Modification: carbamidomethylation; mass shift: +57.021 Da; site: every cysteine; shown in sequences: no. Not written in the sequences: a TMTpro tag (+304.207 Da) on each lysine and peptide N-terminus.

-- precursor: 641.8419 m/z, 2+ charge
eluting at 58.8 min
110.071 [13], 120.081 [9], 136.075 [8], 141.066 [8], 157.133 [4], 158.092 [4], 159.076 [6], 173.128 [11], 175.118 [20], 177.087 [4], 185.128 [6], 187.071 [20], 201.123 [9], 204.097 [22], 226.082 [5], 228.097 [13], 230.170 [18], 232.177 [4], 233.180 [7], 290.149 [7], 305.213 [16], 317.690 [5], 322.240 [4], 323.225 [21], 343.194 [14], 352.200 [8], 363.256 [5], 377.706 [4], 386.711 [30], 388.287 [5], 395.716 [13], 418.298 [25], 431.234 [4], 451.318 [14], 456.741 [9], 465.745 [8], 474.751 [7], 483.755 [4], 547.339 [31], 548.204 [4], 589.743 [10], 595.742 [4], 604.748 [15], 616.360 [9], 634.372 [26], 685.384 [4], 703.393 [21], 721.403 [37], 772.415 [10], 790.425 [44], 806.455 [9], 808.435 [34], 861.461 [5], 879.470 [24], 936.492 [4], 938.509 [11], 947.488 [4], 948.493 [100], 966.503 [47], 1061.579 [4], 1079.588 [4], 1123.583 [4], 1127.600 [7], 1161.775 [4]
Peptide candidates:
1. IESSSASLAN | 0.99
Modifications: only the fixed ones | Precursor mass error: -3.5 ppm | Explained intensity: 62% | Bond coverage: 8 of 9 | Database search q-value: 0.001 | Protein: Basement membrane-specific heparan sulfate proteoglycan core protein (HSPG2, P98160) | Residues: 2538-2547 | Protein's organism: Homo sapiens | Precursor neutral mass: 1281.669 Da | Residues the ladder does not order: A9-N10
Ion assignments: y2 204.097; b1 418.298; b2 547.339; b3 634.372; b4 721.403; b5 808.435; b6 879.470; b7 966.503; b8 1079.588; y2-NH3 187.071; b3-H2O 616.360; b4-H2O 703.393; b5-H2O 790.425; b6-H2O 861.461; b7-H2O 948.493; b8-H2O 1061.579; a7 938.509; internal SA-H2O 141.066; internal LA-CO 157.133; internal SA 159.076; internal SL-CO 173.128; internal LA 185.128; internal SL 201.123; internal ASLA 343.194; whole tag 305.213

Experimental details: The origin of the sample is Homo sapiens. The protease here was trypsin. MS instrument: Orbitrap Exploris 480 | fragmentation: HCD.